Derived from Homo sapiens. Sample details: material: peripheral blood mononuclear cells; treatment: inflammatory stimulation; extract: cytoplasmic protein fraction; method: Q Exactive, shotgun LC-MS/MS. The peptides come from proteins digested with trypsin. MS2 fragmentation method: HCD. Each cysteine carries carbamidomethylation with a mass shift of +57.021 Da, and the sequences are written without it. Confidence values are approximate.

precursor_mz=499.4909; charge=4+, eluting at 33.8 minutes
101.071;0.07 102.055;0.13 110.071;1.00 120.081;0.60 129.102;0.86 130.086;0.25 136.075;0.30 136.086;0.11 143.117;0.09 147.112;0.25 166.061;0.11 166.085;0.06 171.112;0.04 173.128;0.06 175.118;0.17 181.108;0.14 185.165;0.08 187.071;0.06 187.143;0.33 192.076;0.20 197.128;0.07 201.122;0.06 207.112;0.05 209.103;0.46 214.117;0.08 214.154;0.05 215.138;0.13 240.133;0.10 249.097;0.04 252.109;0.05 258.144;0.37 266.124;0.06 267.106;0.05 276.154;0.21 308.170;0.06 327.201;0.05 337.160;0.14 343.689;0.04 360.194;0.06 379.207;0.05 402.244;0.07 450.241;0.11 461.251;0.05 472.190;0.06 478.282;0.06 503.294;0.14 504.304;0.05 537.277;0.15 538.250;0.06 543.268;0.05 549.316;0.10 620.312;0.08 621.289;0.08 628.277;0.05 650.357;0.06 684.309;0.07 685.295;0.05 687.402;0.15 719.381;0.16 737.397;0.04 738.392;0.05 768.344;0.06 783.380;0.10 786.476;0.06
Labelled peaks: 101.071 immonium Q, 102.055 immonium E, 110.071 immonium H, 120.081 immonium F, 129.102 y1-H2O, 130.086 y1-NH3, 136.075 immonium Y, 147.112 y1, 181.108 a2, 187.071 internal-EG, 209.103 b2, 249.097 internal-HE-H2O, 258.144 y2-H2O, 266.124 internal-HQ, 267.106 internal-HE, 276.154 y2, 337.160 b3, 343.689 b6++, 379.207 internal-HQL, 450.241 b4, 538.250 y4, 549.316 b5, 621.289 y5-CH4SO
Call: AHQLVHEGYKFM(ox)FDEK
Match probability: 99%
Chemical formula: C91H131N23O26S
Theoretical neutral mass: 1993.9356 Da
Share of listed intensity explained: 60%
Bond coverage: 8 of 15
Source protein: Serine/threonine-protein phosphatase 6 catalytic subunit (PPP6C, O00743)
Residues: 236-251
Observed mass: 1993.934 Da
Order taken from the database: A1-H2, E7-M12, F13-D14